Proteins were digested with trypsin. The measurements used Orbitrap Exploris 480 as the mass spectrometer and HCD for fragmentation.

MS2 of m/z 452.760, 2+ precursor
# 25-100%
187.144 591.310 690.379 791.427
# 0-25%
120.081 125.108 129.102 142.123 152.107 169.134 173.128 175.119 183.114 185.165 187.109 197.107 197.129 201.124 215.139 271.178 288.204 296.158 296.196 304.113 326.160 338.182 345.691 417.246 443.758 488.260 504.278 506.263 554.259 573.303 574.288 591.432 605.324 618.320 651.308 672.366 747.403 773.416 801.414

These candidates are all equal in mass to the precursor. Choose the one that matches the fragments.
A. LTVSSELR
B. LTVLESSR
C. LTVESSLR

Candidate A: LTVSSELR. Matching b and y ions: 10 for A, 7 for B and 8 for C.

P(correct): 99%
Peak labels: 690.379 -> y6, 591.310 -> y5, 791.427 -> y7, 187.144 -> a2, 215.139 -> b2, 504.278 -> y4, 197.129 -> b2-H2O, 288.204 -> y2, 173.128 -> TV-CO internal, 296.196 -> b3-H2O, 175.119 -> y1, 201.124 -> TV internal, 417.246 -> y3, 672.366 -> y6-H2O, 773.416 -> y7-H2O, 187.109 -> VS internal, 574.288 -> y5-NH3, 573.303 -> y5-H2O, 271.178 -> y2-NH3, 183.114 -> TV-H2O internal, 443.758 -> precursor-H2O^2+, 345.691 -> y6^2+, 296.158 -> y5^2+, 304.113 -> SSE internal